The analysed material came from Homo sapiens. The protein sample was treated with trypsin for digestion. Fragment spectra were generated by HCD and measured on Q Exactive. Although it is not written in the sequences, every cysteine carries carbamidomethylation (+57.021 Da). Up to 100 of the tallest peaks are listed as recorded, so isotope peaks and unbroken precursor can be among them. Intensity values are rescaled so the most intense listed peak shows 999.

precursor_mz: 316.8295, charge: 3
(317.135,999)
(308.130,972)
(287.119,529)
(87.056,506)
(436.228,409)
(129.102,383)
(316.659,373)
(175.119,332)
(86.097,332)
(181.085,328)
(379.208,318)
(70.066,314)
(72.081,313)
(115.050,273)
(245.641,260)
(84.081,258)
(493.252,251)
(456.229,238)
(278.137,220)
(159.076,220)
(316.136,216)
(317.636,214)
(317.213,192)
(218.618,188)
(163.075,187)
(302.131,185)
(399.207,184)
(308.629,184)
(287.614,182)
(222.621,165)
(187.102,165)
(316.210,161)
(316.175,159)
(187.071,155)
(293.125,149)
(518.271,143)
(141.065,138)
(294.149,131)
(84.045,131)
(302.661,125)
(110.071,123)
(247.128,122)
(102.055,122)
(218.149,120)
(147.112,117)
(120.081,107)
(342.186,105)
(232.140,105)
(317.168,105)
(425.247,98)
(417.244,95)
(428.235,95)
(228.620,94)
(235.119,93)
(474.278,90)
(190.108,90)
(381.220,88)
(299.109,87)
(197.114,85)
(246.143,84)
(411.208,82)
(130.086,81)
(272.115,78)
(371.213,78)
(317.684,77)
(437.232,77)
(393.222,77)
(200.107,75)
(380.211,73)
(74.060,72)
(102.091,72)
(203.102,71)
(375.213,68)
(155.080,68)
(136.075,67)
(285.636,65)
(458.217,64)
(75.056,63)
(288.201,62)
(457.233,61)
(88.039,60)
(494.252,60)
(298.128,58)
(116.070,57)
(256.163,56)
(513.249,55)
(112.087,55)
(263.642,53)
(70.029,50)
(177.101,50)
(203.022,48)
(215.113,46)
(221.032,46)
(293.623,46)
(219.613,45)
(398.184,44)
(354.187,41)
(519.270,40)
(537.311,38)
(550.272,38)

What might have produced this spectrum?
GGR(+14.02)GGGGGGFR
Confidence: 85%
Not ruled out: another sequence or form - 15%

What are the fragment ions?
175.119 -> y1+; 379.208 -> y3+; 190.108 -> y3++; 436.228 -> y4+; 218.618 -> y4++; 493.252 -> y5+; 247.128 -> y5++; 550.272 -> y6+; 115.050 -> b2+; 342.186 -> b4+; 399.207 -> b5+; 200.107 -> b5++; 456.229 -> b6+; 228.620 -> b6++; 513.249 -> b7+; 285.636 -> b8++; 219.613 -> b6-H2O++; 87.056 -> a2+; 371.213 -> a5+; 428.235 -> a6+; 112.087 -> immonium R-NH3; 120.081 -> immonium F; 380.211 -> y3+ isotope; 437.232 -> y4+ isotope; 457.233 -> b6+ isotope; 494.252 -> y5+ isotope

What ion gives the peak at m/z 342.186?
The peak at m/z 342.186 belongs to b4+, i.e. the first 4 residues (GGRG), charge 1+.

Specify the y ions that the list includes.
y1, y3, y4, y5 and y6.

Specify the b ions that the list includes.
b2, b4, b5, b6, b7 and b8.

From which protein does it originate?
H/ACA ribonucleoprotein complex subunit 1 (GAR1, Q9NY12), residues 195 to 205.